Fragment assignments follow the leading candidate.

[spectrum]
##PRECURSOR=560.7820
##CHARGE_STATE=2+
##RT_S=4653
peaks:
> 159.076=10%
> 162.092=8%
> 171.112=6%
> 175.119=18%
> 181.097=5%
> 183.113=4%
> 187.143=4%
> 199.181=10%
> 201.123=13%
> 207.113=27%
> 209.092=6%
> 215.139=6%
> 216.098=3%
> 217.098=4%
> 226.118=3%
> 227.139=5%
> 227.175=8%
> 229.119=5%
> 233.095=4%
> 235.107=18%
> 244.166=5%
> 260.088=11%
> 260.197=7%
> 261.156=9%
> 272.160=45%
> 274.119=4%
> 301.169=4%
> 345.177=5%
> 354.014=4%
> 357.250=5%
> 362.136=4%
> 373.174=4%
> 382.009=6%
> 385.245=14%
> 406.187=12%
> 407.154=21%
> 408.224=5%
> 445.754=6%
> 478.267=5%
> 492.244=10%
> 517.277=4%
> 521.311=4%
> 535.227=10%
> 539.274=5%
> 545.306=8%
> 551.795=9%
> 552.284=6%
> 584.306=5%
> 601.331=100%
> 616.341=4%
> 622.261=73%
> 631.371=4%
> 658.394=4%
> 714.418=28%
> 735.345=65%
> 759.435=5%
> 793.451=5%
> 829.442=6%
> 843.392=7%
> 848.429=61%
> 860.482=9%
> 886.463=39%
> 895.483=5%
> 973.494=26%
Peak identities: 175.119 y1 +R, 601.331 y5, 301.169 y5²⁺, 714.418 y6 +I, 829.442 y7 +D, 886.463 y8 +G, 973.494 y9 +S, 235.107 b2 +FS, 407.154 b4 +GD, 584.306 y5-NH3, 217.098 b2-H2O, 274.119 b3-H2O, 207.113 a2, 260.088 internal-SGD, 373.174 internal-SGDI
Potential peptides:
1. FSGDIPTVER: 90%
Modifications: none
Formula: C49H77N13O17
Theoretical neutral mass: 1119.5560 Da
Error: -5.9 ppm
Explained intensity: 37%
Backbone bonds with an ion: 6 of 9
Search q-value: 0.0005
Taxon: Aquifex aeolicus
Observed mass: 1119.549 Da
Cleavage: one end was not made by the enzyme
Residues whose order the peaks leave open: P6-E9

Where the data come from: The specimen is from Aquifex aeolicus. Recorded for this sample: strain: VF5; material: cells; medium: SME mineral medium with thiosulfate under H2/CO2; time: late exponential phase; extract: total protein extract (5% SDS), S-Trap digestion. Digestion of the proteins employed trypsin. Which instrument and fragmentation? Q Exactive and HCD.